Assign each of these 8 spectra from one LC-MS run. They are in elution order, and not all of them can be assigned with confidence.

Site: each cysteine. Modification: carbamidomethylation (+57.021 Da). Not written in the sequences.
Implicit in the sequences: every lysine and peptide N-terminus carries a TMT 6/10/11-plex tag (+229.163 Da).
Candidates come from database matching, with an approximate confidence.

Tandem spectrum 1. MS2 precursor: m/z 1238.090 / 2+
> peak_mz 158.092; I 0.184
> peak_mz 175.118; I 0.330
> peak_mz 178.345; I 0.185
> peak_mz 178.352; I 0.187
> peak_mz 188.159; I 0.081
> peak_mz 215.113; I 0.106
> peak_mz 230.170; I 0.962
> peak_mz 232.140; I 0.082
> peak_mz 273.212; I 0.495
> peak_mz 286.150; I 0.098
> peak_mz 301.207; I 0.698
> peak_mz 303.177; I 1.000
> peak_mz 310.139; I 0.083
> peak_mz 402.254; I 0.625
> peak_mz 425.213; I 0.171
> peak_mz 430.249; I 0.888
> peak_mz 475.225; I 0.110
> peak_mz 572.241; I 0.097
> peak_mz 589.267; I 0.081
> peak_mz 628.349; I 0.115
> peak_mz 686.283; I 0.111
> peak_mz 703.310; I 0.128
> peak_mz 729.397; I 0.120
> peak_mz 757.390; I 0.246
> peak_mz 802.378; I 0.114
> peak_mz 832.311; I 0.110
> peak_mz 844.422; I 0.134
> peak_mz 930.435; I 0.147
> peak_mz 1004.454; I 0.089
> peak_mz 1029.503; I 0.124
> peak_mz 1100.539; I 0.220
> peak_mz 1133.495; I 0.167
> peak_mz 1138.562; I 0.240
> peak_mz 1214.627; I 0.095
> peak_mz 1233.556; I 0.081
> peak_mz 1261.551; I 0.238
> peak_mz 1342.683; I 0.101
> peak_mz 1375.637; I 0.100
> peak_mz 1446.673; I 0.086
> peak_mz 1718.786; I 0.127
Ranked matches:
1. AEPTESCEQIAVQVNNGDAGR picked at isotope +1: good
2. AEPTESCEQ[+0.9840]IAVQVNNGDAGR: speculative
Either deamidation, or the instrument picked a heavier isotope.
Ions assigned, taking the likeliest candidate:
- 175.118: y1
- 232.140: y2
- 303.177: y3
- 475.225: y5
- 589.267: y6
- 703.310: y7
- 802.378: y8
- 930.435: y9
- 1029.503: y10
- 1100.539: y11
- 301.207: b1
- 430.249: b2
- 628.349: b4
- 757.390: b5
- 844.422: b6
- 1004.454: b7
- 1133.495: b8
- 1261.551: b9
- 158.092: y1-NH3
- 215.113: y2-NH3
- 286.150: y3-NH3
- 572.241: y6-NH3
- 686.283: y7-NH3
- 273.212: a1
- 402.254: a2
- 729.397: a5
- 1233.556: a9
- 230.170: whole tag

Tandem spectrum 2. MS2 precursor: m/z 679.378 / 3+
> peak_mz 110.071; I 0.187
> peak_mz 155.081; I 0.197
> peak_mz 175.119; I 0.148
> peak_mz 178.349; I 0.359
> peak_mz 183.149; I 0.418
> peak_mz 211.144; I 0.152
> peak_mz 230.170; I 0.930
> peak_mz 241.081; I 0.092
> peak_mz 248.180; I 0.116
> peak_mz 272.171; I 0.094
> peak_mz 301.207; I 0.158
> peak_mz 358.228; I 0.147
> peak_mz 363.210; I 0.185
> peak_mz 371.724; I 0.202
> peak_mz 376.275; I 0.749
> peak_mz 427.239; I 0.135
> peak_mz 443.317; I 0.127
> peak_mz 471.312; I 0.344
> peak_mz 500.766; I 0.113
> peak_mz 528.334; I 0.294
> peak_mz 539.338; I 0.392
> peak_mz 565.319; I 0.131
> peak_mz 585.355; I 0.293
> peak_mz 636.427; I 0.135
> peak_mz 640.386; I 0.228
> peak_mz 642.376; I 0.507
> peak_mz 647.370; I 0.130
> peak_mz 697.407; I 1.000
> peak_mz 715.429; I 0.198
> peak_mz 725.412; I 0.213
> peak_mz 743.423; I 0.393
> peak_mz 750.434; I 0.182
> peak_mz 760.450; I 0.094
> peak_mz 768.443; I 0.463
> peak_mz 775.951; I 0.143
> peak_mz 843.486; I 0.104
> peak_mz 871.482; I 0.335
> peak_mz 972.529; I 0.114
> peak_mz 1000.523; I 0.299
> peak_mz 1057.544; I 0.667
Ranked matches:
1. AGLGGGTQEGPLAGTYK picked at isotope +1: firm
Ions assigned:
- 376.275: y1
- 539.338: y2
- 640.386: y3
- 697.407: y4
- 768.443: y5
- 301.207: b1
- 358.228: b2
- 471.312: b3
- 528.334: b4
- 585.355: b5
- 642.376: b6
- 743.423: b7
- 871.482: b8
- 1000.523: b9
- 1057.544: b10
- 750.434: y5-H2O
- 725.412: b7-H2O
- 443.317: a3
- 715.429: a7
- 843.486: a8
- 972.529: a9
- 155.081: int GP
- 183.149: int PL-CO
- 211.144: int PL
- 230.170: whole tag

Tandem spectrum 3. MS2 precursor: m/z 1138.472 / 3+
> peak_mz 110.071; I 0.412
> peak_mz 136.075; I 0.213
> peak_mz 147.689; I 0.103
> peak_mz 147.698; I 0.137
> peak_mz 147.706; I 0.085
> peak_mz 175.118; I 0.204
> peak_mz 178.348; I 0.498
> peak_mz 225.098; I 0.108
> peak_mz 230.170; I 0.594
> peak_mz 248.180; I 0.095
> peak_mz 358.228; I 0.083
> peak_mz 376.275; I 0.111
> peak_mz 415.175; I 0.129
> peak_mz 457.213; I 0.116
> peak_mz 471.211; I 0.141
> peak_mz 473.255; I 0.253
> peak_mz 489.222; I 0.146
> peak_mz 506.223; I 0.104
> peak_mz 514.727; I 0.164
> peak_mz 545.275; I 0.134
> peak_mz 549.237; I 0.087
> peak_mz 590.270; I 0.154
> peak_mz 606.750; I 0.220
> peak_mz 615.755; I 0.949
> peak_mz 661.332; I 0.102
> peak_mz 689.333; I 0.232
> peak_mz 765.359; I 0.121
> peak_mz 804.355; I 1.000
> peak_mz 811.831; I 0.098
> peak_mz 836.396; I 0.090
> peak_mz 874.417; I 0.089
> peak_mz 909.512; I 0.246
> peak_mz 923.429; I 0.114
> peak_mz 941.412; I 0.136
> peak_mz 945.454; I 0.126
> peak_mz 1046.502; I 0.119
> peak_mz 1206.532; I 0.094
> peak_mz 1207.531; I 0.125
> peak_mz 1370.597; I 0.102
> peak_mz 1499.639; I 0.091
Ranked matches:
1. QDSEDHSSDMFNYEEYCTANAVTGPCR picked at isotope +1: firm
Ions assigned:
- 175.118: y1
- 489.222: y4
- 590.270: y5
- 874.417: y8
- 945.454: y9
- 1046.502: y10
- 1206.532: y11
- 358.228: b1
- 473.255: b2
- 689.333: b4
- 804.355: b5
- 941.412: b6
- 471.211: b6++
- 514.727: b7++
- 615.755: b9++
- 811.831: b12++
- 415.175: y3-NH3
- 549.237: b8-H2O++
- 606.750: b9-H2O++
- 661.332: a4
- 225.098: int HS
- 110.071: H immonium
- 136.075: Y immonium
- 230.170: whole tag
- 1207.531: y11 isotope

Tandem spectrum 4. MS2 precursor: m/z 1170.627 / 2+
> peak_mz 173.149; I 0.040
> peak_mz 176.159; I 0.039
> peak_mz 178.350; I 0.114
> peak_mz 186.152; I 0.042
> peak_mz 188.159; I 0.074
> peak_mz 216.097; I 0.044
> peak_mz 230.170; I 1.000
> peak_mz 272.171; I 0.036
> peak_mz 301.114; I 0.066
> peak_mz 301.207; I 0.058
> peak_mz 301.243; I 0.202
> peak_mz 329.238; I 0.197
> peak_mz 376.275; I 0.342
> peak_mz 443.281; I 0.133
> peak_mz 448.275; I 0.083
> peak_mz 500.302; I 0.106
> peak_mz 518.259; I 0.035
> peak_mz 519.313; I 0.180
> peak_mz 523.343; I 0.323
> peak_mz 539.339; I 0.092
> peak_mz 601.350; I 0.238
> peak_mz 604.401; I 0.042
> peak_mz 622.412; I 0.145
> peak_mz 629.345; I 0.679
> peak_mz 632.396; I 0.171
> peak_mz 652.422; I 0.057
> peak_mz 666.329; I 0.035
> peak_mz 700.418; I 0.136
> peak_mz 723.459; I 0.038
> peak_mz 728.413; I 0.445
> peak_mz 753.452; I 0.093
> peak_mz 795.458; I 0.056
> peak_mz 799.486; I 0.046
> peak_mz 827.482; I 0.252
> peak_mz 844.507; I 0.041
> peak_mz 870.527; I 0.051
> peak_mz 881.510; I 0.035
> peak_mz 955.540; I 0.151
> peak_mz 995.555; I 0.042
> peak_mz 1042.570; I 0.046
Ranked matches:
1. VNGEVVQSSNTNQMVFK picked at isotope +1: firm
Ions assigned:
- 376.275: y1
- 523.343: y2
- 622.412: y3
- 753.452: y4
- 881.510: y5
- 995.555: y6
- 329.238: b1
- 443.281: b2
- 500.302: b3
- 629.345: b4
- 728.413: b5
- 827.482: b6
- 955.540: b7
- 1042.570: b8
- 604.401: y3-H2O
- 301.243: a1
- 601.350: a4
- 700.418: a5
- 799.486: a6
- 216.097: int QS
- 301.114: int NGE
- 230.170: whole tag

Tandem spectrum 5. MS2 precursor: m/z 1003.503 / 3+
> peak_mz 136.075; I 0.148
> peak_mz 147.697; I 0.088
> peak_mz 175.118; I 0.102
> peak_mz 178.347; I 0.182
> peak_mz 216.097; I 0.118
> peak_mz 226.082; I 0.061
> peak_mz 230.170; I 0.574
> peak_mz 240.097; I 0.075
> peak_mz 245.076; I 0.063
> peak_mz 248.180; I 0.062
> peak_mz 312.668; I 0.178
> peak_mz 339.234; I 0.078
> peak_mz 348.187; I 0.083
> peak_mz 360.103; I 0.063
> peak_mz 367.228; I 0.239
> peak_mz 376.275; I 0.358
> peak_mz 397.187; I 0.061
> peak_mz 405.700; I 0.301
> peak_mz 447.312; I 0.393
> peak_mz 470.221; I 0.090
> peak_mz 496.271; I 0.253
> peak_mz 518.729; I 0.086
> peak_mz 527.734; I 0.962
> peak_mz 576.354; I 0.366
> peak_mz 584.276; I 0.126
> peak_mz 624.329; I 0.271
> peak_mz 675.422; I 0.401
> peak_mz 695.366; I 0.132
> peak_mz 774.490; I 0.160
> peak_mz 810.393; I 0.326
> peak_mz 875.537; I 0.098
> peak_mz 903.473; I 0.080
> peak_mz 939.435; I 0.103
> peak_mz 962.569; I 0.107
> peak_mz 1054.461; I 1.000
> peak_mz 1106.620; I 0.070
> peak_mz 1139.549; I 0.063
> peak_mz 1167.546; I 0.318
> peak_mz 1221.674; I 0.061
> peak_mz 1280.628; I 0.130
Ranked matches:
1. HEQADEDLLSQYENGSSTVVEAK picked at isotope +1: good
2. HEQADEDLLSQYEN[+0.9840]GSSTVVEAK: speculative
Either deamidation, or the instrument picked a heavier isotope.
Ions assigned, taking the likeliest candidate:
- 376.275: y1
- 447.312: y2
- 576.354: y3
- 675.422: y4
- 774.490: y5
- 875.537: y6
- 962.569: y7
- 1106.620: y9
- 367.228: b1
- 496.271: b2
- 624.329: b3
- 312.668: b3++
- 695.366: b4
- 348.187: b4++
- 810.393: b5
- 405.700: b5++
- 939.435: b6
- 470.221: b6++
- 1054.461: b7
- 527.734: b7++
- 1167.546: b8
- 584.276: b8++
- 1280.628: b9
- 397.187: b5-NH3++
- 518.729: b7-H2O++
- 339.234: a1
- 1139.549: a8
- 216.097: int SQ
- 245.076: int DE
- 360.103: int DED
- 136.075: Y immonium
- 230.170: whole tag

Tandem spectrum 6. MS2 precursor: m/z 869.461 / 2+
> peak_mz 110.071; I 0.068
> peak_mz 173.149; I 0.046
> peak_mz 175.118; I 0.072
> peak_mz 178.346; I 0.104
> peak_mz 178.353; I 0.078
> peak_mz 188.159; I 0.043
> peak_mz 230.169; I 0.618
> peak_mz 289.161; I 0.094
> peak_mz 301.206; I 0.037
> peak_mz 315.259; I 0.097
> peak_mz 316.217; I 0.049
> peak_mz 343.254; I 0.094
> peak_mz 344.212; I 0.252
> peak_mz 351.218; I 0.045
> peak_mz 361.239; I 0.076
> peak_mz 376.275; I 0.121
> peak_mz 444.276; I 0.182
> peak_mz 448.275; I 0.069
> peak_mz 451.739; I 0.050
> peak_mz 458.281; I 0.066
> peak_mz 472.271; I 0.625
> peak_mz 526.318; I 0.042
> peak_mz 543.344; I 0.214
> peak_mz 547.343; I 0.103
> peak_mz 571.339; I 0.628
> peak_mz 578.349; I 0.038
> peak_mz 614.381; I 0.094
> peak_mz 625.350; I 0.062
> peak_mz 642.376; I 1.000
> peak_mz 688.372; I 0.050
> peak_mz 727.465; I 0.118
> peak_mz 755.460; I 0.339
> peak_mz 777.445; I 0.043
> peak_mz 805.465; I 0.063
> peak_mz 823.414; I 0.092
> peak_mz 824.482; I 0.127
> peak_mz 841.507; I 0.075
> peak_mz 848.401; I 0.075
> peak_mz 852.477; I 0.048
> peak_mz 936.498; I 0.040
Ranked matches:
1. ISEECIAQW[+15.9949]K: tentative
Ions assigned:
- 376.275: y1
- 578.349: y2
- 777.445: y4
- 343.254: b1
- 688.372: b4
- 848.401: b5
- 315.259: a1
- 230.169: whole tag

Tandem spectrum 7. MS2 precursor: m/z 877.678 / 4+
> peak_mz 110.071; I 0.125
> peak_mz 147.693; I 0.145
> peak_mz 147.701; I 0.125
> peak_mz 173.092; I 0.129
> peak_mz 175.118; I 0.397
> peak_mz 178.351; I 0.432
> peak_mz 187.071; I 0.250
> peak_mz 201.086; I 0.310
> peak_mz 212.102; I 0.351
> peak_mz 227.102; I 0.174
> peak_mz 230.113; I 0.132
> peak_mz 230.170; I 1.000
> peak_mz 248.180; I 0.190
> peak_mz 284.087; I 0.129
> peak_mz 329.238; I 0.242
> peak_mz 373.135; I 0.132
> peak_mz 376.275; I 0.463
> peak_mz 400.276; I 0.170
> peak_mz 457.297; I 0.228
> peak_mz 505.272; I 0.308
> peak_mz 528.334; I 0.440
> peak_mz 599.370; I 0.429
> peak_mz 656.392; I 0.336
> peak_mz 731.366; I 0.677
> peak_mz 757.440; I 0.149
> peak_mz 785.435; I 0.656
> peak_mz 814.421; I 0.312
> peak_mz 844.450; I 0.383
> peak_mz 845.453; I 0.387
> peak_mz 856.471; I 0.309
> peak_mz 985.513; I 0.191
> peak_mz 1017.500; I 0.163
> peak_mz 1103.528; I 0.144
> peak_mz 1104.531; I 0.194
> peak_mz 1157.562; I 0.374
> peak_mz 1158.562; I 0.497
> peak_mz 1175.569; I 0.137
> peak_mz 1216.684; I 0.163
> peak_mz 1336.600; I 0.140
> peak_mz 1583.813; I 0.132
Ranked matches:
1. VAGAAGEAEGDITLSTAETQACASGDLPEAGTTR picked at isotope +1: good
Ions assigned:
- 175.118: y1
- 505.272: y5
- 731.366: y7
- 844.450: y8
- 1103.528: y11
- 1175.569: y23++
- 329.238: b1
- 400.276: b2
- 457.297: b3
- 528.334: b4
- 599.370: b5
- 656.392: b6
- 785.435: b7
- 856.471: b8
- 985.513: b9
- 1157.562: b11
- 757.440: a7
- 173.092: int TA
- 187.071: int GE
- 201.086: int EA
- 212.102: int TQ-H2O
- 227.102: int PE
- 230.113: int TQ
- 373.135: int AEGD
- 230.170: whole tag
- 845.453: y8 isotope
- 1104.531: y11 isotope
- 1158.562: b11 isotope

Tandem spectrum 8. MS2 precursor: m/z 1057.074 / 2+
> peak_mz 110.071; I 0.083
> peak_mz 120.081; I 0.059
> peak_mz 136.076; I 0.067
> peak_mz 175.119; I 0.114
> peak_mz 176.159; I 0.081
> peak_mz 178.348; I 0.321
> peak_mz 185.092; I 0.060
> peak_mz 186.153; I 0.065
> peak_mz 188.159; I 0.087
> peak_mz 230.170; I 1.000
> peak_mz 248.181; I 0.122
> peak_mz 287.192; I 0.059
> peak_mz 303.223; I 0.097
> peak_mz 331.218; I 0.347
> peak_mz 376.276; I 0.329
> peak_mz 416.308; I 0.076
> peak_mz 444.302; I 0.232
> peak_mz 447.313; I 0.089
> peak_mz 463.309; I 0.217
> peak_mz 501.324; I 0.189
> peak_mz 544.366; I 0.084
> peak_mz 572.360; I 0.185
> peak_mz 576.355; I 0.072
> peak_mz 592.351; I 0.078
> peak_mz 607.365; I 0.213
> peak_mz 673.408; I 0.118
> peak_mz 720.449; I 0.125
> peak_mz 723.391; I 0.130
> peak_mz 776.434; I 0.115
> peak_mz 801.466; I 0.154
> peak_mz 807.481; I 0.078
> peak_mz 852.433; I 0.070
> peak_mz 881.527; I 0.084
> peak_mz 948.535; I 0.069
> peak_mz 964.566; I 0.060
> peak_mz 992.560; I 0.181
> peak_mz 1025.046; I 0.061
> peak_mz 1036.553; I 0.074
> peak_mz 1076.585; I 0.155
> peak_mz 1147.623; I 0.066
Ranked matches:
1. TLGATQFQALEMESK picked at isotope +1: firm
Ions assigned:
- 376.276: y1
- 463.309: y2
- 592.351: y3
- 723.391: y4
- 852.433: y5
- 1036.553: y7
- 331.218: b1
- 444.302: b2
- 501.324: b3
- 572.360: b4
- 673.408: b5
- 801.466: b6
- 948.535: b7
- 1076.585: b8
- 1147.623: b9
- 303.223: a1
- 416.308: a2
- 544.366: a4
- 120.081: F immonium
- 230.170: whole tag

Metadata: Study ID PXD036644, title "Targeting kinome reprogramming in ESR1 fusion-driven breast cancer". Species in the dataset: Homo sapiens and Mus musculus. Sample details: material: patient-derived xenograft tumor; clinical group: ER-positive breast cancer; fraction: 05. The enzyme used for digestion was trypsin. The spectra come from LTQ Orbitrap, and fragmentation was by HCD.